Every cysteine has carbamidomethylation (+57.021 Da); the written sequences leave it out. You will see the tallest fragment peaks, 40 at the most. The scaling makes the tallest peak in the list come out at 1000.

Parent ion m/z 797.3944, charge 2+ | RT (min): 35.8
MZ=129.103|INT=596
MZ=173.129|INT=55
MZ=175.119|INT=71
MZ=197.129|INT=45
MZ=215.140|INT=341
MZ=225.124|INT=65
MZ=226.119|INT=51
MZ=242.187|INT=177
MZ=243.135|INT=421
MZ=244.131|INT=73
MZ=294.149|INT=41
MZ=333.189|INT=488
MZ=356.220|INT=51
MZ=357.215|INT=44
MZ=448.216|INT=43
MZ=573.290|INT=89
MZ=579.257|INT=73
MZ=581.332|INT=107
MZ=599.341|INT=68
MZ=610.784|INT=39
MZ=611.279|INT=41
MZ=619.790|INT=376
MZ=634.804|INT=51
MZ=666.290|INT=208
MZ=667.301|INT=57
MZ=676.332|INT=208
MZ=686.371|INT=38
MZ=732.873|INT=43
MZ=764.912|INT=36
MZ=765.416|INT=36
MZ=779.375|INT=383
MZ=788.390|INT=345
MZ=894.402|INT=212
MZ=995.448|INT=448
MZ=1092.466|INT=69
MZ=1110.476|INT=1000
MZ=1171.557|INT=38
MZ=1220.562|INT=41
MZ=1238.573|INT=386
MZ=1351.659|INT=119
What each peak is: 175.119 -> y_1; 333.189 -> y_3; 448.216 -> y_4; 579.257 -> y_5; 666.290 -> y_6; 779.375 -> y_7; 894.402 -> y_8; 995.448 -> y_9; 1110.476 -> y_10; 1238.573 -> y_11; 619.790 -> y_11²⁺; 1351.659 -> y_12; 676.332 -> y_12²⁺; 732.873 -> y_13²⁺; 243.135 -> b_2; 356.220 -> b_3; 599.341 -> b_5; 1092.466 -> y_10-H2O; 1220.562 -> y_11-H2O; 610.784 -> y_11-H2O²⁺; 611.279 -> y_11-NH3²⁺; 225.124 -> b_2-H2O; 581.332 -> b_5-H2O; 215.140 -> a_2; 788.390 -> precursor-H2O²⁺; 242.187 -> int LK; 244.131 -> int KD; 357.215 -> int LKD
Proposed peptide: ELLKDTDLSMDGTR
Posterior probability: 0.99
Other contenders: n/a
Precursor error: +1.7 ppm | Protein's organism: Gibberella zeae | Measured neutral mass: 1592.774 Da | Stretches of unproven order: G12-T13

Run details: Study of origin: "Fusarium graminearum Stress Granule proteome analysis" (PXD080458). This one is from Fusarium graminearum. Protease for the digest: trypsin. Data were collected on Q Exactive.